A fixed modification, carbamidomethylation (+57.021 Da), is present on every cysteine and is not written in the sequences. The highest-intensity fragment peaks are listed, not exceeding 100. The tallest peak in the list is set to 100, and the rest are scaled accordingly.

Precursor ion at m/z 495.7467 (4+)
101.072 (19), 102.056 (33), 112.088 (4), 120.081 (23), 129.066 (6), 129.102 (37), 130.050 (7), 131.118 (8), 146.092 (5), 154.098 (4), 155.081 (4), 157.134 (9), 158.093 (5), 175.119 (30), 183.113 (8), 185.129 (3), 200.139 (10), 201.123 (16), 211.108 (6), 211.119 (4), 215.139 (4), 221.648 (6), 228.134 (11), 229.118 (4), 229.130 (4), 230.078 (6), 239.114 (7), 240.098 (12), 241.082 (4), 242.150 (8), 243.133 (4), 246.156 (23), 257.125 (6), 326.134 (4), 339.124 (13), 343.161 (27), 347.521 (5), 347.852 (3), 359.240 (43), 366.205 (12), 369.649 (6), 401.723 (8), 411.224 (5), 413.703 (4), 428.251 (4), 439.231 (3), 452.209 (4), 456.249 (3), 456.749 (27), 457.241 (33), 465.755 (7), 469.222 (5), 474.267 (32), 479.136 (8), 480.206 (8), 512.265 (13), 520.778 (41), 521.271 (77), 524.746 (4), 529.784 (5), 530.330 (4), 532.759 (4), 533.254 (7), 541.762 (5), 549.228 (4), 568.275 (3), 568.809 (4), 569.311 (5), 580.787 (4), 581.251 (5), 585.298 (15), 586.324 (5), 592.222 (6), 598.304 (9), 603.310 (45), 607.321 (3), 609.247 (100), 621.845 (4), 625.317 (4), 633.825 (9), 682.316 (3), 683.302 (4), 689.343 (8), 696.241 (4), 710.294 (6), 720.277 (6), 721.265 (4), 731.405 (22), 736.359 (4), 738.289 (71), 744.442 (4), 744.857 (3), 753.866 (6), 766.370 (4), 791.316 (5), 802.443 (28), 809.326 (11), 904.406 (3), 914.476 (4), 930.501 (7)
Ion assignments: {"y1": 175.119, "y2": 246.156, "y3": 359.240, "y4": 474.267, "y5": 603.310, "y6": 731.405, "y6^2": 366.205, "y7": 802.443, "y7^2": 401.723, "y8": 930.501, "y8^2": 465.755, "y9^2": 529.784, "y10^2": 586.324, "y11^2": 621.845, "b2": 228.134, "b3": 343.161, "b4": 456.249, "b5": 609.247, "b6": 738.289, "b7": 809.326, "y1-NH3": 158.093, "y2-NH3": 229.130, "y4-NH3": 457.241, "y5-H2O": 585.298, "y8-H2O^2": 456.749, "y9-H2O^2": 520.778, "y9-NH3^2": 521.271, "b2-NH3": 211.108, "b3-NH3": 326.134, "b5-NH3": 592.222, "b6-H2O": 720.277, "b6-NH3": 721.265, "b7-H2O": 791.316, "b8-H2O": 904.406, "a2": 200.139, "a4": 428.251, "a5": 581.251, "a6": 710.294, "internal AL-CO": 157.134, "internal AL": 185.129, "internal DL-CO": 201.123, "internal DL": 229.118, "internal ND": 230.078, "internal LQ": 242.150, "internal QQ": 257.125, "Q immonium": 101.072, "E immonium": 102.056, "R-NH3 immonium": 112.088}
Possible sequences:
#1 LNDLEEALQQAKEDLAR and an aluminium ion in place of three protons (+23.958 Da), position not fixed by the fragments (90%)
Neutral mass: 1978.958 Da

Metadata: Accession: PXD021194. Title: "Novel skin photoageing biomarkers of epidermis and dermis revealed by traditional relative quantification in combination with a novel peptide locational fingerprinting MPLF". This one is from Homo sapiens. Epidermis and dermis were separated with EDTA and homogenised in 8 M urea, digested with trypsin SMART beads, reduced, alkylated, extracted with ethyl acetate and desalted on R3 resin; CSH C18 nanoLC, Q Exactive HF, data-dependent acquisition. The protease used was trypsin. Precursors were fragmented using HCD.